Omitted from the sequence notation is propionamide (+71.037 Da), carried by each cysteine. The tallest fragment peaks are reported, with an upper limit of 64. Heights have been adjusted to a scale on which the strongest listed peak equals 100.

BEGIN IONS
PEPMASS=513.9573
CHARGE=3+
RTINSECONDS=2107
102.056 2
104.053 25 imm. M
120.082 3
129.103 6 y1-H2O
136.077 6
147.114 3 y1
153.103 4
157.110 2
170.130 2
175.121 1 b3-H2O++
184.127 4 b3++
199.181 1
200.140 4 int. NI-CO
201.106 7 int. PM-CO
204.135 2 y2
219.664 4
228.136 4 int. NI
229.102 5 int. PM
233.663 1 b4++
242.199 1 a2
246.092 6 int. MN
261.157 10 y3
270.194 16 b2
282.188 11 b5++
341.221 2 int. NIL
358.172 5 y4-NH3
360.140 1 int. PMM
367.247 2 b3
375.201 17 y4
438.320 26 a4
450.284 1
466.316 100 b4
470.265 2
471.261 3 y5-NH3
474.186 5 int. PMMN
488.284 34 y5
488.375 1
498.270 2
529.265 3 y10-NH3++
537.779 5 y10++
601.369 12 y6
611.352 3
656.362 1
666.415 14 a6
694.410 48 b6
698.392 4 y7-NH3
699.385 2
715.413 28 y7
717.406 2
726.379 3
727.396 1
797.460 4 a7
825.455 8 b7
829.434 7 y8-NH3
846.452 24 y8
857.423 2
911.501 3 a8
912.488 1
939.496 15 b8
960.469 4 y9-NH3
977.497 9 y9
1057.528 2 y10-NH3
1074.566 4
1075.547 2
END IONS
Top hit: RLPVPMMNILNGGK
Estimated confidence: 0.99
Alternative assignments: none found
PTMs: none; Formula: C67H118N20O17S2; Calculated monoisotopic mass: 1538.8425 Da; Precursor error: +4.9 ppm; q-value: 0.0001

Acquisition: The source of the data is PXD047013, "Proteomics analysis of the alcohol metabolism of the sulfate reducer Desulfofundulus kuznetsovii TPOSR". Biological source: Desulfofundulus sp. TPOSR. Experimental condition: strain: TPOSR (DSM 110707); genome: GCF_011393055.1; material: cells; treatment: lactate (20 mM) as electron donor; time: mid-exponential phase. The peptides result from digestion with trypsin. The measurements used Orbitrap Exploris 480 as the mass spectrometer and HCD for fragmentation.